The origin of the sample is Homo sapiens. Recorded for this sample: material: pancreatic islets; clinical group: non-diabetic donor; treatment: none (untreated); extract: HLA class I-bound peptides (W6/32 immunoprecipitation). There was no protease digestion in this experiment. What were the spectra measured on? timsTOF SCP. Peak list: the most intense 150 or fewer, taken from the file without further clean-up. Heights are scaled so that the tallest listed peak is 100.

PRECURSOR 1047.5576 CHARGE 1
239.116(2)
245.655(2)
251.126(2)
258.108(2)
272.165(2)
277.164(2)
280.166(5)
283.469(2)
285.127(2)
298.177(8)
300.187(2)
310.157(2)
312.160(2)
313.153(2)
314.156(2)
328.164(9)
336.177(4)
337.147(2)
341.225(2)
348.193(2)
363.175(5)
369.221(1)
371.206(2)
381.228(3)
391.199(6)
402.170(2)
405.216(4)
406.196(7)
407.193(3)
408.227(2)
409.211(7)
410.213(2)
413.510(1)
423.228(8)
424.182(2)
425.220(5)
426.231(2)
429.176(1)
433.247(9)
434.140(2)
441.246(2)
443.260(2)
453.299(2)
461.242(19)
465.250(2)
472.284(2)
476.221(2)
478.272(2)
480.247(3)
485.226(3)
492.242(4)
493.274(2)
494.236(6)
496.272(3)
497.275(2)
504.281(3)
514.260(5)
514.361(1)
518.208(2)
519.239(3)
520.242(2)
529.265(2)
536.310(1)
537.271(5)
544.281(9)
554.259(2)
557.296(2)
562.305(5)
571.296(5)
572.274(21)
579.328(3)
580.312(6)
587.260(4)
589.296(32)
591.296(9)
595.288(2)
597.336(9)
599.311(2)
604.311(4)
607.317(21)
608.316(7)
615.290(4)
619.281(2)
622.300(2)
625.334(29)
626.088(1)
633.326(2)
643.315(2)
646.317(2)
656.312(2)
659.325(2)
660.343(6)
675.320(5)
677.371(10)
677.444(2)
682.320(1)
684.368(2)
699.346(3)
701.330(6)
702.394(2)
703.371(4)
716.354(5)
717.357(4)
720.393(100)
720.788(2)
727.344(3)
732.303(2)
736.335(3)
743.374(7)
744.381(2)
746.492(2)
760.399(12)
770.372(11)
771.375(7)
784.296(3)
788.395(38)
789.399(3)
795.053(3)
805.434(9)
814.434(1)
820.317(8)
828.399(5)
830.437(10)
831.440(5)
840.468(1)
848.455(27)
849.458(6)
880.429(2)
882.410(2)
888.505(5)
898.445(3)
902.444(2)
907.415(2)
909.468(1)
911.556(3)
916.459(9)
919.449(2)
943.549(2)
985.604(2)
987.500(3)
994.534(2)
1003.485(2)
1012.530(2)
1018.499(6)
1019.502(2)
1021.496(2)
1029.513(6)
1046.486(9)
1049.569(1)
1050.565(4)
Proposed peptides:
1. AQQPSLYQI (confidence 0.99)
Theoretical neutral mass: 1046.5397 Da
Intensity explained: 49%
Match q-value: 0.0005
Peak identities: {"720.393": "y6", "788.395": "b7", "589.296": "int PSLYQ", "625.334": "b6", "848.455": "y7", "607.317": "b6-H2O", "461.242": "int PSLY", "760.399": "a7", "830.437": "y7-H2O", "597.336": "a6", "916.459": "b8", "328.164": "b3", "298.177": "int PSL", "423.228": "y3", "608.316": "b6-H2O iso1", "494.236": "b5-H2O", "849.458": "y7 iso1", "280.166": "int PSL-H2O", "831.440": "y7-H2O iso1", "425.220": "b4", "703.371": "y6-NH3", "492.242": "int SLYQ", "405.216": "y3-H2O", "898.445": "b8-H2O", "789.399": "b7 iso1", "313.153": "int QPS", "702.394": "y6-H2O", "426.231": "int QPSL", "536.310": "y4"}